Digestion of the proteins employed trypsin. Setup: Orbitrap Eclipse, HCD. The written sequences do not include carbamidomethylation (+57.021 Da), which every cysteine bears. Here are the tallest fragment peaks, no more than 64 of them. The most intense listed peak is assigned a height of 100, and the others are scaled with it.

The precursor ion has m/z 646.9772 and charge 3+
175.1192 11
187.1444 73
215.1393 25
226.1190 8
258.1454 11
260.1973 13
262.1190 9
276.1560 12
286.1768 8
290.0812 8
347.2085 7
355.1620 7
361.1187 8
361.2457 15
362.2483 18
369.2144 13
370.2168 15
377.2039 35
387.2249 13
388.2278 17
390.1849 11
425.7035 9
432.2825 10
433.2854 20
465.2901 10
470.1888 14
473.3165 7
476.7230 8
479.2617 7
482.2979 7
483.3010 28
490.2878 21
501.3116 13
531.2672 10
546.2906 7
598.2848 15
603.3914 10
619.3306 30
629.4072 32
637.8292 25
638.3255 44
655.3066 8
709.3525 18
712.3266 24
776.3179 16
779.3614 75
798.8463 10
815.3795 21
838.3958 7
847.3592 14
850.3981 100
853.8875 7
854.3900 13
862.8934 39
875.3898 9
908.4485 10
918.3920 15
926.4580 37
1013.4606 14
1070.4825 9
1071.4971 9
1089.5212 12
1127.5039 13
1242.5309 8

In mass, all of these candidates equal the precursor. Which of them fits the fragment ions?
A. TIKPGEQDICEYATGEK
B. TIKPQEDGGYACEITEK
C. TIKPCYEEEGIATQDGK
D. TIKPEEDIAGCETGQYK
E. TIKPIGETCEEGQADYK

TIKPQEDGGYACEITEK, labeled B.

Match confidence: 99%
Identified fragments: y2 (276.1560), y3 (377.2039), y4 (490.2878), y5 (619.3306), y6 (779.3614), y6²⁺ (390.1849), y7 (850.3981), y7²⁺ (425.7035), y8 (1013.4606), y9 (1070.4825), y10 (1127.5039), y11 (1242.5309), y14²⁺ (798.8463), y15²⁺ (862.8934), b2 (215.1393), b9 (926.4580), b10 (1089.5212), y2-H2O (258.1454), y15-H2O²⁺ (853.8875), b9-H2O (908.4485), a2 (187.1444), internal PQ (226.1190), internal CE (290.0812), internal PQE (355.1620), internal ACE (361.1187), internal PQED (470.1888), y15-H2O²⁺ iso1 (854.3900)